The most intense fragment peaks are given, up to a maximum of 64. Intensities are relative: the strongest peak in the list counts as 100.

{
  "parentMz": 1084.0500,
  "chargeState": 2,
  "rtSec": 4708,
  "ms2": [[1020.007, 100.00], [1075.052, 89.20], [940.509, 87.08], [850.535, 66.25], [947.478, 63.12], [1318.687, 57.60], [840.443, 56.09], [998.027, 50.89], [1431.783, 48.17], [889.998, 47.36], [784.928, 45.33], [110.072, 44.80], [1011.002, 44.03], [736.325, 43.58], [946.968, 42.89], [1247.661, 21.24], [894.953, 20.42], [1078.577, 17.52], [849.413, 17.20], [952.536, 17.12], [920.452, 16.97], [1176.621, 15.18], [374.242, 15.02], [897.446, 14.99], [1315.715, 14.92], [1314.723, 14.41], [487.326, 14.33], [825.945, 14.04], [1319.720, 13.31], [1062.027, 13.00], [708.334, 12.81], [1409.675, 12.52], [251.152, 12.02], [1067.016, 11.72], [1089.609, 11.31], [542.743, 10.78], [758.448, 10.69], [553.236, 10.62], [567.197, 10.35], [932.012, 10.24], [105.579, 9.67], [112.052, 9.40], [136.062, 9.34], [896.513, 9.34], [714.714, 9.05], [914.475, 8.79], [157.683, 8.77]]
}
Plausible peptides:
* GDDTPLHLAASHGHRDIVQK (confidence 99%)
Mass error: -3.5 ppm
Intensity explained: 66%
From protein: Scaffold protein ILK (ILK, Q13418)
Position in protein: 66-85
Taxon: Homo sapiens
Order not shown by the fragments: G1-D2, P5-L6, G13-H14, R15-D16
Ion assignments: 374.24 is y3 | 487.33 is y4 | 758.45 is y6 | 952.54 is y8 | 1089.61 is y9 | 1176.62 is y10 | 1247.66 is y11 | 1318.69 is y12 | 1431.78 is y13 | 784.93 is y14 2+ | 890.00 is y16 2+ | 940.51 is y17 2+ | 998.03 is y18 2+ | 736.33 is b7 | 849.41 is b8 | 920.45 is b9 | 1409.68 is b14 | 897.45 is b17 2+ | 946.97 is b18 2+ | 1011.00 is b19 2+ | 932.01 is y17-NH3 2+ | 708.33 is a7 | 1075.05 is precursor-H2O 2+ | 251.15 is int(LH) | 110.07 is imm(H) | 947.48 is b18 2+ M+1

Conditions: Sample species: Homo sapiens. Ions fragmented via HCD.